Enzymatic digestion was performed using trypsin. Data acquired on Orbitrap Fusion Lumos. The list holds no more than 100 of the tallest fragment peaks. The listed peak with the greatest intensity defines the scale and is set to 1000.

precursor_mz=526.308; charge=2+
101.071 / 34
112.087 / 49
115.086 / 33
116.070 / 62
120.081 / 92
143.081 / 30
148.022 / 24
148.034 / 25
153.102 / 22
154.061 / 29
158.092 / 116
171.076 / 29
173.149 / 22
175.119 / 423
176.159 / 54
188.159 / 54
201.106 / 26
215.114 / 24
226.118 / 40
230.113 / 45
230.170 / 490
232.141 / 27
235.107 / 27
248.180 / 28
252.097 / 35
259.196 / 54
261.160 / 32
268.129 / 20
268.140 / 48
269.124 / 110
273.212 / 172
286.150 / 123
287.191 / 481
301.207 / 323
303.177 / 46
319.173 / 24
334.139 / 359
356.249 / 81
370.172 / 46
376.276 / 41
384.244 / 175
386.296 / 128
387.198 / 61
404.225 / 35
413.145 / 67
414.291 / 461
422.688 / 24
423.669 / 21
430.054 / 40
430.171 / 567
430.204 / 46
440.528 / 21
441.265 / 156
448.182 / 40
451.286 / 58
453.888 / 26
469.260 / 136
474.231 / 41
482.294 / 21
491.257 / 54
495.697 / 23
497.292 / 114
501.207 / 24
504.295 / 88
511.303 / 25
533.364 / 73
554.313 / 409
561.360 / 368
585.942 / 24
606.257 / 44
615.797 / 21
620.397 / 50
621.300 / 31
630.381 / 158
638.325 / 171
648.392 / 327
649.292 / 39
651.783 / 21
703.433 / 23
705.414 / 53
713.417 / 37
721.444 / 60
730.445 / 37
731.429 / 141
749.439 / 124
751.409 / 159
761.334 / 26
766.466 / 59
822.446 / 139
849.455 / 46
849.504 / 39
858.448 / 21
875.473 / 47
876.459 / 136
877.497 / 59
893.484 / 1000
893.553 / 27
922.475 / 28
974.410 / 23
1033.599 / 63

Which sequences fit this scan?
1. [TMT6plex]-AIFSTQR [0.99]

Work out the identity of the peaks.
imm. Q at 101.071 | imm. R-NH3 at 112.087 | imm. F at 120.081 | y1-NH3 at 158.092 | y1 at 175.119 | whole tag at 230.170 | a1 at 273.212 | y2-NH3 at 286.150 | b1 at 301.207 | y2 at 303.177 | a2 at 386.296 | y3-NH3 at 387.198 | y3 at 404.225 | b2 at 414.291 | y4-NH3 at 474.231 | y4 at 491.257 | a3 at 533.364 | b3 at 561.360 | a4 at 620.397 | y5-NH3 at 621.300 | b4-H2O at 630.381 | y5 at 638.325 | b4 at 648.392 | a5 at 721.444 | b5-H2O at 731.429 | b5 at 749.439 | y6 at 751.409 | a6 at 849.504 | b6 at 877.497

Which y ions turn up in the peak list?
y1, y2, y3, y4, y5 and y6.

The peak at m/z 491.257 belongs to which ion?
The peak at m/z 491.257 is assigned to y4, which represents the last 4 residues (STQR), charge 1+.

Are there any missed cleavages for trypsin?
There are none.

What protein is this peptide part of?
Glycogen [starch] synthase, liver (Gys2, Q8VCB3), residues 431 to 437.